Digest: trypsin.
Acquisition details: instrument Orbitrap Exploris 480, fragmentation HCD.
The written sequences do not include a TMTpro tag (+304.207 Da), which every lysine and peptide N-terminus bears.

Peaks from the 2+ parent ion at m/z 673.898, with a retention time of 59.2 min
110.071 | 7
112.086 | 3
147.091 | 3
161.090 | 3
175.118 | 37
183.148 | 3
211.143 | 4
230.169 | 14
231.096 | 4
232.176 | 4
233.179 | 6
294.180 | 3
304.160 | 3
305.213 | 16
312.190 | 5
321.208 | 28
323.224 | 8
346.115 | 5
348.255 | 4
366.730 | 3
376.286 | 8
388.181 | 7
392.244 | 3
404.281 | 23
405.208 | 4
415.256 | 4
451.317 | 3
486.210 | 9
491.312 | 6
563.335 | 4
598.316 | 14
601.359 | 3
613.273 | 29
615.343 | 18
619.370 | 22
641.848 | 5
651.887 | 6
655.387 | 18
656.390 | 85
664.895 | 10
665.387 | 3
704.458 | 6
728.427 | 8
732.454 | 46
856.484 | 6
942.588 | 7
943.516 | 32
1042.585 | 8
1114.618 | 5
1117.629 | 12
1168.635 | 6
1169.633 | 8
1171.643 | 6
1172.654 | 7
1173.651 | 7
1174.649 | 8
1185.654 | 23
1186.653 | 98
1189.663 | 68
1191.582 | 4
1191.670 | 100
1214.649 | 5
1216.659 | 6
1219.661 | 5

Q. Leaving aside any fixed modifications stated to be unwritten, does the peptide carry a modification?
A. No reportable modification.

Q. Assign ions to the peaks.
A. y1 175.12; y2 304.16; y3 405.21; y5 615.34; y6 728.43; y7 856.48; y8 943.52; b1 404.28; b2 491.31; b3 619.37; b4 732.45; b6 942.59; y3-NH3 388.18; y5-NH3 598.32; b3-H2O 601.36; a1 376.29; a4 704.46; parent-H2O++ 664.90; parent-NH3++ 665.39; internal-PLT-H2O 294.18; internal-PLT 312.19; R-NH3 immonium 112.09; cleaved tag 305.21

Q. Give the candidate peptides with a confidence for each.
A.
#1 VSQLPLTER (confidence 99%)